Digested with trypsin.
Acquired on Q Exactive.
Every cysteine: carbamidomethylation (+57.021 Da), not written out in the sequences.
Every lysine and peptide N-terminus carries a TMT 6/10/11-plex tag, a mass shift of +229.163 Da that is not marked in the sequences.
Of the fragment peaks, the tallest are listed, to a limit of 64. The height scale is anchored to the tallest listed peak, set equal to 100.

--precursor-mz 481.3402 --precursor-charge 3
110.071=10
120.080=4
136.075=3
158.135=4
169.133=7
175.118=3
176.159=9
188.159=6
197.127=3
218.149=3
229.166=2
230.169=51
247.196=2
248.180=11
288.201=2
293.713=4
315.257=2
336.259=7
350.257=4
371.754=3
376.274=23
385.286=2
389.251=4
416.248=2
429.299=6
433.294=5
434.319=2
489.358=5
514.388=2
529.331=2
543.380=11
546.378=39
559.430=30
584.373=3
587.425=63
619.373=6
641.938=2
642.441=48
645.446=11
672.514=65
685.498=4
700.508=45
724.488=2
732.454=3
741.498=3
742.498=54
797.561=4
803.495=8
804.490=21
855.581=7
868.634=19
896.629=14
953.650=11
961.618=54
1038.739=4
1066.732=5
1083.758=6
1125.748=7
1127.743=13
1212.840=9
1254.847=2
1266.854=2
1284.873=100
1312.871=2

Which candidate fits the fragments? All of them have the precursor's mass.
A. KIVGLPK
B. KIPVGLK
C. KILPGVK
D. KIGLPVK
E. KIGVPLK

(B)
Matched b and y ion counts: 8 for A, 13 for B, 7 for C, 7 for D and 10 for E.

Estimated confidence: 0.99
What each peak is:
376.27  y1 +K
489.36  y2 +L
546.38  y3 +G
645.45  y4 +V
742.50  y5 +P
371.75  y5++
855.58  y6 +I
587.43  b1 +K
700.51  b2 +I
797.56  b3 +P
896.63  b4 +V
953.65  b5 +G
1066.73  b6 +L
559.43  a1
672.51  a2
868.63  a4
1038.74  a6
169.13  int. PV-CO
197.13  int. PV
230.17  whole tag